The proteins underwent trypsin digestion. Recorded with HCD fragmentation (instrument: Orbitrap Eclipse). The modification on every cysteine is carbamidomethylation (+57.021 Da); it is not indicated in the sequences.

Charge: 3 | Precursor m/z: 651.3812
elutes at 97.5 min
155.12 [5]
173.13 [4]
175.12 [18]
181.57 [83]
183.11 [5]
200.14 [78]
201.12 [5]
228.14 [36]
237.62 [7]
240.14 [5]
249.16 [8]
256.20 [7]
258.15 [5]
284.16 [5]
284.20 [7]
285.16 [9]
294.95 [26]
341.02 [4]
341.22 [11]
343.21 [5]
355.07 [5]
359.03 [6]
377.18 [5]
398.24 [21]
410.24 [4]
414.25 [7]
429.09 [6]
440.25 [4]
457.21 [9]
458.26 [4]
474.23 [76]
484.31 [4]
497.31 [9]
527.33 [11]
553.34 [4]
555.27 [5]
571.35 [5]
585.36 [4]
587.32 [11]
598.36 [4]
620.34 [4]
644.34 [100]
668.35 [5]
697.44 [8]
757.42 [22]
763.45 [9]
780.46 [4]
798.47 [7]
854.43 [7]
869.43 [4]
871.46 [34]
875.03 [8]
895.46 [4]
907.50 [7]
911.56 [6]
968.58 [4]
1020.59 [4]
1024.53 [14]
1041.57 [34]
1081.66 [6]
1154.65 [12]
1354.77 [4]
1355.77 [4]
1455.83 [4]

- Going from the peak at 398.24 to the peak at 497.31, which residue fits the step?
  Gap 99.07: valine (V), residue mass 99.07.

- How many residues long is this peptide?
  The peptide has 18 residues.

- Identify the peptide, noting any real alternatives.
  NILGVTSLIK(ac)NLGLPSDR
Estimated probability: 0.99

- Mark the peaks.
    175.12 y1
  377.18 y3
  474.23 y4
  237.62 y4^2+
  587.32 y5
  644.34 y6
  757.42 y7
  871.46 y8
  1041.57 y9
  1154.65 y10
  1354.77 y12
  1455.83 y13
  228.14 b2
  341.22 b3
  398.24 b4
  497.31 b5
  598.36 b6
  798.47 b8
  911.56 b9
  1081.66 b10
  457.21 y4-17
  285.16 y5-18^2+
  854.43 y8-17
  780.46 b8-18
  200.14 a2
  173.13 VT-28 internal
  183.11 VT-18 internal
  201.12 VT internal
  240.14 GVT-18 internal
  256.20 IK(ac)-28 internal
  258.15 GVT internal
  284.20 IK(ac) internal
  484.31 SLIK(ac) internal
  1355.77 y12 13C